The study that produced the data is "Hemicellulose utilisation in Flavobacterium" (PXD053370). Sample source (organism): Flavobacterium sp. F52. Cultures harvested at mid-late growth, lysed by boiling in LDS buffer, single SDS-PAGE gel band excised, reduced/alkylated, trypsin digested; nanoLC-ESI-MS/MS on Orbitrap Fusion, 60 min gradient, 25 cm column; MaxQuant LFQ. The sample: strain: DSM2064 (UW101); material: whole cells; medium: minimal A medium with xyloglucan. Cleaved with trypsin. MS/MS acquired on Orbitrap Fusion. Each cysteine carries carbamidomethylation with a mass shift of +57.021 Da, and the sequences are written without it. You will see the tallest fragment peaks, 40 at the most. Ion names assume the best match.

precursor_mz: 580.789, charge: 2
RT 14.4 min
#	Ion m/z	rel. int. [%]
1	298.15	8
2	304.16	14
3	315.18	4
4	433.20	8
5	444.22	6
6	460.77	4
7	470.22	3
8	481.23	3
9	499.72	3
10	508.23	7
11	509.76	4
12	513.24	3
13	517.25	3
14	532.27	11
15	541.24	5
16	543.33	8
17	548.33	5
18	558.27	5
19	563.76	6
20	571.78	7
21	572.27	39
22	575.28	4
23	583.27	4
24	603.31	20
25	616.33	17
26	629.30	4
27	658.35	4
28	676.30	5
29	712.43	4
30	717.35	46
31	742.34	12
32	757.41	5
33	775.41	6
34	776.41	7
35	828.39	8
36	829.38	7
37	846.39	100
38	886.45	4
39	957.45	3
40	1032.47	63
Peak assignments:
304.16  y2
433.20  y3
532.27  y4
603.31  y5
717.35  y6
846.39  y7
1032.47  y8
315.18  b2
444.22  b3
558.27  b4
629.30  b5
828.39  y7-H2O
829.38  y7-NH3
508.23  y8-NH3++
298.15  b2-NH3
541.24  b4-NH3
571.78  p-H2O++
572.27  p-NH3++
Rank 1: KWENAVEER (confidence 0.99)
Formula: C50H77N15O17 | Calculated mass: 1159.5622 Da | Share of listed intensity explained: 76% | Cleavages seen: 7 of 8 | Observed mass: 1159.563 Da | Order taken from the database: E8-R9